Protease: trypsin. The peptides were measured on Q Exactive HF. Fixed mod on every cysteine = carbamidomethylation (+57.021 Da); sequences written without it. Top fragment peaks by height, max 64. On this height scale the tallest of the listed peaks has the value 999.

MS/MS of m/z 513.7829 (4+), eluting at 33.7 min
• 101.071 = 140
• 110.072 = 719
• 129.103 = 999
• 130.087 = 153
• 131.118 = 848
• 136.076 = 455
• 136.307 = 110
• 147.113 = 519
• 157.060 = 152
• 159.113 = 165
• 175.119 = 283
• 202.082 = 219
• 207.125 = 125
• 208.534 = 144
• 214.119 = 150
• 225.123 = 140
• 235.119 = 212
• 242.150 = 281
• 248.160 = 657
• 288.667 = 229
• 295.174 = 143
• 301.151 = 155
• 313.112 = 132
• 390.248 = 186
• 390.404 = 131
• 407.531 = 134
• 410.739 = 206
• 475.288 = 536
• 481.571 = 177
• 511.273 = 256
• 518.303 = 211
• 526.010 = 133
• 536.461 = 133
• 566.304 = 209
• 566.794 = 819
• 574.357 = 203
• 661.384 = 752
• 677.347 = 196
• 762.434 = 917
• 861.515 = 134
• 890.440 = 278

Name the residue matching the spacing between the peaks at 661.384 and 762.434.
The spacing comes out at 101.050. That corresponds to threonine (T), residue mass 101.048.

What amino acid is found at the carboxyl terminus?
K (lysine).

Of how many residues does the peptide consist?
The peptide is 19 residues long.

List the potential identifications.
LQSNPHLKEGSVTSVNLTK (prob. 0.99)

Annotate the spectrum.
immonium Q 101.071
immonium H 110.072
y1-H2O 129.103
y1-NH3 130.087
y1 147.113
internal-SN 202.082
internal-PH-CO 207.125
internal-VN 214.119
b2-NH3 225.123
internal-PH 235.119
b2 242.150
y2 248.160
internal-SVN 301.151
y4 475.288
y5 574.357
y6 661.384
b6 677.347
y7 762.434
y8 861.515